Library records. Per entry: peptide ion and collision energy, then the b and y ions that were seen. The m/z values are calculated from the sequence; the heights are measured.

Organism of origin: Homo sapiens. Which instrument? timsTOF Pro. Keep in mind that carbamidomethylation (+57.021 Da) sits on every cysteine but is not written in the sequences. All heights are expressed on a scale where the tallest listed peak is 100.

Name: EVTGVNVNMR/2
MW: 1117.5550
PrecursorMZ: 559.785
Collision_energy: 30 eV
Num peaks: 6
387.19 100 b4
420.20 64 y3
519.27 73 y4
633.31 66 y5
789.40 70 y7
890.45 95 y8

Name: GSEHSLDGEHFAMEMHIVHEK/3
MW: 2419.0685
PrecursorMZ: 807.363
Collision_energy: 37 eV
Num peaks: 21
276.16 99 y2
381.72 37 y6²⁺
411.16 42 b4
512.28 38 y4
525.22 100 b10²⁺
598.75 79 b11²⁺
625.37 37 y5
726.31 29 b7
762.43 38 y6
764.31 71 b14²⁺
847.89 85 y14²⁺
893.47 33 y7
905.41 73 y15²⁺
912.37 46 b9
954.90 82 b17²⁺
961.95 47 y16²⁺
1022.51 27 y8
1049.43 91 b10
1137.49 66 b20²⁺
1224.59 57 y10
1527.62 16 b14

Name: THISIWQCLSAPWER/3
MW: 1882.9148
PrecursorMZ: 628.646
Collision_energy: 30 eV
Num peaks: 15
239.11 82 b2
352.20 64 b3
439.23 44 b4
552.31 68 b5
587.29 55 y4
613.80 65 b10²⁺
649.32 68 b11²⁺
658.33 55 y5
738.39 34 b6
745.36 100 y6
823.41 64 y13²⁺
858.45 43 y7
866.45 38 b7
1018.48 19 y8
1026.48 46 b8

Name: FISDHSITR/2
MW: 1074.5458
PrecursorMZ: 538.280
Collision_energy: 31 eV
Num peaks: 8
276.17 35 y2
389.25 29 y3
476.28 20 y4
613.34 58 y5
687.31 17 b6
728.37 30 y6
815.40 100 y7
928.48 15 y8